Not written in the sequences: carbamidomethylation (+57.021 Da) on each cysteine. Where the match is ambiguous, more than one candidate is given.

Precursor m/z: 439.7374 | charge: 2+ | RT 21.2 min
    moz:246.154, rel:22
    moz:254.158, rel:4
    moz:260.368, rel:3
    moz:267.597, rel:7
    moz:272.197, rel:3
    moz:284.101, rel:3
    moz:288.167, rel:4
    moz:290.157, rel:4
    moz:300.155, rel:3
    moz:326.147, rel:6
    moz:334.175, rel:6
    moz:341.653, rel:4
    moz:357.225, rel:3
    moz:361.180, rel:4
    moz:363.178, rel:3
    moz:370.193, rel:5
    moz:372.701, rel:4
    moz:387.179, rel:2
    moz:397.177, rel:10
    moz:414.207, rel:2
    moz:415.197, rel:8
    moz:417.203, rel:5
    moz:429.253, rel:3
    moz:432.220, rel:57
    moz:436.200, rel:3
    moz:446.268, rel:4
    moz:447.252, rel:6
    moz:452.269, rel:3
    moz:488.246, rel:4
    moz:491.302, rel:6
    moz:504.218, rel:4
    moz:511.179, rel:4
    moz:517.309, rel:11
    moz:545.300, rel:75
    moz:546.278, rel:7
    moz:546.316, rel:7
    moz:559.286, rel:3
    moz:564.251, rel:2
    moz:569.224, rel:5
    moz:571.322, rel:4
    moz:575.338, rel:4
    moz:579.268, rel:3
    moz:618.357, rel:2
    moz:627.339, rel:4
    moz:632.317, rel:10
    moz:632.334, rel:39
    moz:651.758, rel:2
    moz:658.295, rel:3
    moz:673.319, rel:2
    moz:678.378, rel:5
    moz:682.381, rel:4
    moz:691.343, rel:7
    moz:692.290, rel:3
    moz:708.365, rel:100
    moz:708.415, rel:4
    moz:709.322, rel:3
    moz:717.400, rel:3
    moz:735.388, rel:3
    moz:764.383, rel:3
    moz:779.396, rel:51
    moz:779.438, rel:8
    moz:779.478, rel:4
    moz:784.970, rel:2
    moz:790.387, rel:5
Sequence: VAYIADAR (confident, 99%)
Mods: none; Calculated monoisotopic mass: 877.4658 Da; Mass error: -6.3 ppm; Share of listed intensity explained: 57%; Backbone bonds with an ion: 6 of 7; From protein: Membrane lipoprotein (CCNA_02406, A0A0H3CAD4); Position in protein: 85-92; Stretches of unproven order: A7-R8
Fragment annotation: 246.15 = y2 | 361.18 = y3 | 432.22 = y4 | 545.30 = y5 | 708.37 = y6 | 779.40 = y7 | 334.18 = b3 | 447.25 = b4 | 414.21 = y4-H2O | 415.20 = y4-NH3 | 691.34 = y6-NH3 | 429.25 = b4-H2O | 300.16 = internal IAD

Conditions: Sample origin: Caulobacter vibrioides NA1000. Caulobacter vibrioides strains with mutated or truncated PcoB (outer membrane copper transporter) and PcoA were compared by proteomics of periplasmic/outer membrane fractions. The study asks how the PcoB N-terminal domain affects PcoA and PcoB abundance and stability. Recorded for this sample: strain: NA1000; medium: PYE. For digestion, trypsin was used. Mass spectrometer used: timsTOF Pro.